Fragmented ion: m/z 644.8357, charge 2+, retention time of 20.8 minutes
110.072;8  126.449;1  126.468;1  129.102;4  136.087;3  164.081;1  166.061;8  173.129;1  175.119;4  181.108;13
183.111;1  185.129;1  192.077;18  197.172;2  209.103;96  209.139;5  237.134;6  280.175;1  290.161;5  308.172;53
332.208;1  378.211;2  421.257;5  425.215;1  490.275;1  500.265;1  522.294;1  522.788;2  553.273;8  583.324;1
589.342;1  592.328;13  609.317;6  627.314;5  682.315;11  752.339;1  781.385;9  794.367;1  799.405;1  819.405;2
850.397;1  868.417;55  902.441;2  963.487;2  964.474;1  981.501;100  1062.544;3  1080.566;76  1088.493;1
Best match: AHVLSVEQYSR
Probability: 0.99
Modified residues: none
Molecular formula: C56H89N17O18
Calculated mass: 1287.6571 Da
Cleavages seen: 9 of 10
From protein: Pyrimidine-specific carbamoyl phosphate synthase-aspartate carbamoyl transferase (SMACR_00930, A0A8S8ZWV7)
Residues the ladder does not order: Y9-S10
Peak assignments: 110.072 imm. H; 175.119 y1; 181.108 a2; 209.103 b2; 209.139 int HV-CO; 237.134 int HV; 280.175 a3; 290.161 b3-H2O; 308.172 b3; 421.257 b4; 425.215 y3; 490.275 b5-H2O; 553.273 y4; 589.342 b6-H2O; 609.317 y10++; 682.315 y5; 781.385 y6; 868.417 y7; 963.487 y8-H2O; 964.474 y8-NH3; 981.501 y8; 1080.566 y9

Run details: The sample was taken from Sordaria macrospora. Sample conditions: strain: R19027 (wild type); genotype: wild type; genome: PRJNA391581; material: mycelium; time: 7 days; medium: BMM liquid medium; method: trypsin digestion, pH 8. Proteolysis was carried out with trypsin.